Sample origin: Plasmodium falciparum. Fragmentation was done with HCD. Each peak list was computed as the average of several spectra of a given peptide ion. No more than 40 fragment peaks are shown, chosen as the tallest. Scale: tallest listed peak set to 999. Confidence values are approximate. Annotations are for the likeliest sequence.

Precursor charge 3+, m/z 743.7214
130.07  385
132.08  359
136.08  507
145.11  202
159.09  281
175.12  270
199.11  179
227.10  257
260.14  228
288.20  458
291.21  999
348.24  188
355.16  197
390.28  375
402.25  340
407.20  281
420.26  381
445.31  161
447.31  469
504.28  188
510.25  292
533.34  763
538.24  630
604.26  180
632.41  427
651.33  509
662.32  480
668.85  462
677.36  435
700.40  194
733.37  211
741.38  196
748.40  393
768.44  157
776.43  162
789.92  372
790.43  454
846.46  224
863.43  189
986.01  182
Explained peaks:
b3	538.24
b4	651.33
y10^2	668.85
y2	288.20
y12^2 isotope	790.43
y6	748.40
y12^2	789.92
a3	510.25
b2	407.20
y1	175.12
b1	260.14
y13^2	846.46
y11^2	733.37
cleaved tag	145.11
b10^2	741.38
y7	863.43
y4	504.28
ID: [iTRAQ4plex]-DFMLIESNK[iTRAQ4plex]DMISELR
Match confidence: near certain, 99%
Could also be: nothing close
Molecular formula: C91[13C]6H161N23[15N]2O30S2; Theoretical neutral mass: 2228.1425 Da; Share of listed intensity explained: 41%; Order not fixed by the main ion series: S7-K9, M11-I12, S13-E14